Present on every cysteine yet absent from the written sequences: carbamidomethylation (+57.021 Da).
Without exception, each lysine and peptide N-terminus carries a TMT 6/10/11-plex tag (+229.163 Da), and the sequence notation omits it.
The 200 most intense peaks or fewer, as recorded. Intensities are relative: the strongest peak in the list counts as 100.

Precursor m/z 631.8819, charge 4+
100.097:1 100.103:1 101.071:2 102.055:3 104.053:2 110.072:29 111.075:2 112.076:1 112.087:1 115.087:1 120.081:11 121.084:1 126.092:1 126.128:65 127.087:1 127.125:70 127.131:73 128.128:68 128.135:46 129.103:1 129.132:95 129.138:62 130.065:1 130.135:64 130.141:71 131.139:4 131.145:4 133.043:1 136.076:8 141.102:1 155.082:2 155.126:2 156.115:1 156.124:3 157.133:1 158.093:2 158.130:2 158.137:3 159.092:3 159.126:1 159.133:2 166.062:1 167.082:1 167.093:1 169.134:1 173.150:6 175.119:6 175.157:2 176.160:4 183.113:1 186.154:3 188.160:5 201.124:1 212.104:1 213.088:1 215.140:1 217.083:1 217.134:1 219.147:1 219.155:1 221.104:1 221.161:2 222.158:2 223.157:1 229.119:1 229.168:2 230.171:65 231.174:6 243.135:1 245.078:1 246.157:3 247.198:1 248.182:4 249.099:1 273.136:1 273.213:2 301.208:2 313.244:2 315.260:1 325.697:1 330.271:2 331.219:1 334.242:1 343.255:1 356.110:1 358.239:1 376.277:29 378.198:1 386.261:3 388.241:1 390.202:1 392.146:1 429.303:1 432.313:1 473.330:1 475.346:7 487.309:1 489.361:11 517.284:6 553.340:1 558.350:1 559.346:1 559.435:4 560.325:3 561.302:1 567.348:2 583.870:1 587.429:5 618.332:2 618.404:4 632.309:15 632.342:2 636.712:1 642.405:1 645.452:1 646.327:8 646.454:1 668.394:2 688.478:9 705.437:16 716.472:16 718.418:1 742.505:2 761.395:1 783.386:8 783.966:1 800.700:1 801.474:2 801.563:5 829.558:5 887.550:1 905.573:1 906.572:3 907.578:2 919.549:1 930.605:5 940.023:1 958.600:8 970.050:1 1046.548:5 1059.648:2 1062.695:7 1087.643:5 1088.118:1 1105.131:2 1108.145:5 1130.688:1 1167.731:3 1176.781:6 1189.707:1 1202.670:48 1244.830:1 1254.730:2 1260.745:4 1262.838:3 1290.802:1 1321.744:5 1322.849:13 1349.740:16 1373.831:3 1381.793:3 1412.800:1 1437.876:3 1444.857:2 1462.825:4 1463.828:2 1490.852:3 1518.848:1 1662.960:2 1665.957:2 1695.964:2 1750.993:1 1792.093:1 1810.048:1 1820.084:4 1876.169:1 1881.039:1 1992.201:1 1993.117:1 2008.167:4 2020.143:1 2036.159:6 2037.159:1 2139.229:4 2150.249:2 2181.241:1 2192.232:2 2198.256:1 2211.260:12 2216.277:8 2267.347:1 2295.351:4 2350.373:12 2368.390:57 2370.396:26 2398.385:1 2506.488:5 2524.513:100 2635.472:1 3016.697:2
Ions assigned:
y1 376.277
y2 489.361
y3 618.404
y4 705.437
y5 1062.695
y7 1322.849
y8 1437.876
y9^2 783.966
y10 1695.964
b1 587.429
b2 716.472
b3 829.558
b4 958.600
b5 1087.643
b6 1202.670
b7 1349.740
b8 1462.825
b9 1820.084
b11 2036.159
a1 559.435
a2 688.478
a3 801.563
a4 930.605
a5 1059.648
a7 1321.744
a9 1792.093
a11 2008.167
precursor 2524.513
int. EDF 392.146
imm. E 102.055
imm. F 120.081
whole tag 230.171
reporter ion 126.128
reporter ion 127.125
reporter ion 127.131
reporter ion 128.128
reporter ion 128.135
reporter ion 129.132
reporter ion 129.138
reporter ion 130.135
reporter ion 130.141
reporter ion 131.139
reporter ion 131.145
imm. F M+1 121.084
whole tag M+1 231.174
b8 M+1 1463.828
b11 M+1 2037.159
Potential peptides:
  KELEEDFIKSELK - 0.99
Matched intensity: 71%; Protein match: Coactosin-like protein (COTL1, Q14019); Organism: Homo sapiens; Order not fixed by the main ion series: none

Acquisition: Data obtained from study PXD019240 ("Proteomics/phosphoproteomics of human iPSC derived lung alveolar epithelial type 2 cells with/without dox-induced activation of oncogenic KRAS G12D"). Sample: Homo sapiens. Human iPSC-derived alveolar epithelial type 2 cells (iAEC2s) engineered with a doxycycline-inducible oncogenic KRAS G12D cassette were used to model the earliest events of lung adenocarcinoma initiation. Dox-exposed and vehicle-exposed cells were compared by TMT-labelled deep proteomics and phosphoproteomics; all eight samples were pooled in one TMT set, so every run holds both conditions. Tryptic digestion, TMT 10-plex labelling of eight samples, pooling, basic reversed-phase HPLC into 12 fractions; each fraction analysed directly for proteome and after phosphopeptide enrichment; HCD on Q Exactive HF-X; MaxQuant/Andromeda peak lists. Sample details: strain: iPSC line with NKX2-1 GFP and SFTPC tdTomato reporters; material: iPSC-derived alveolar epithelial type 2 cells; genotype: doxycycline-inducible KRAS G12D in AAVS1; extract: whole proteome; tmt mix: doxycycline vs vehicle. The digestion used trypsin. Source instrument: Q Exactive HF-X. The software merged each recognised isotope cluster into one peak at charge 1.